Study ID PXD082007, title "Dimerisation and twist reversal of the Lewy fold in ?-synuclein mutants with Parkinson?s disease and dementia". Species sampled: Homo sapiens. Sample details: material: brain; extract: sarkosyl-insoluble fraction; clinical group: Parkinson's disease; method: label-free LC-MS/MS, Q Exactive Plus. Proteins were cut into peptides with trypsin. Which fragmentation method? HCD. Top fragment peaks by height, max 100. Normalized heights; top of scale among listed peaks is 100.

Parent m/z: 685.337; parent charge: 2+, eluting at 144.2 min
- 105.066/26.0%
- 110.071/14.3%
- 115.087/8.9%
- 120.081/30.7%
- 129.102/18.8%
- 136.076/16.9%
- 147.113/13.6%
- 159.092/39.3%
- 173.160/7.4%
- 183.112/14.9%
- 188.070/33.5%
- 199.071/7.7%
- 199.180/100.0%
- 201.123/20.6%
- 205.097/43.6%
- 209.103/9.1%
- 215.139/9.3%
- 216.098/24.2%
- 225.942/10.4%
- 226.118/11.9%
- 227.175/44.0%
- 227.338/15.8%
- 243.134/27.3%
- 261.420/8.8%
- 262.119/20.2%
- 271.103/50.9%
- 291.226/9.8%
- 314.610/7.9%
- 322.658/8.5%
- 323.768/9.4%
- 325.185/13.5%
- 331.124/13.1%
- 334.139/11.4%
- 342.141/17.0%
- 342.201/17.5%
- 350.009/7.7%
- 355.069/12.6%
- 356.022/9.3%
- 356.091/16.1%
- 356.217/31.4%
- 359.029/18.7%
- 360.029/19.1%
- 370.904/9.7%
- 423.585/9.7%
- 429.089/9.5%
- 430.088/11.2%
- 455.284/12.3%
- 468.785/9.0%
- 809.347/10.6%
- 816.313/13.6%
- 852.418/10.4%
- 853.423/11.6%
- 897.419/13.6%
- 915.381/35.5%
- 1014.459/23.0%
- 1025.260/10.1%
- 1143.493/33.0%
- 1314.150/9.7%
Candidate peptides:
1) LLEVVDDMLAHD	0.99
Theoretical neutral mass: 1368.6595 Da | Bond coverage: 6 of 11 | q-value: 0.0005 | Source protein: EH domain-containing protein 3 (EHD3, Q9NZN3) | Location: 378-389 | Protein's organism: Homo sapiens | Precursor neutral mass: 1368.659 Da | Residues whose order the peaks leave open: D6-L9, H11-D12
Marked peaks: Imm-H at 110.071; a2 at 199.180; b2 at 227.175; y2 at 271.103; y3 at 342.141; int(LEV) at 342.201; b3 at 356.217; b4 at 455.284; y7 at 816.313; y8 at 915.381; y9 at 1014.459; y10 at 1143.493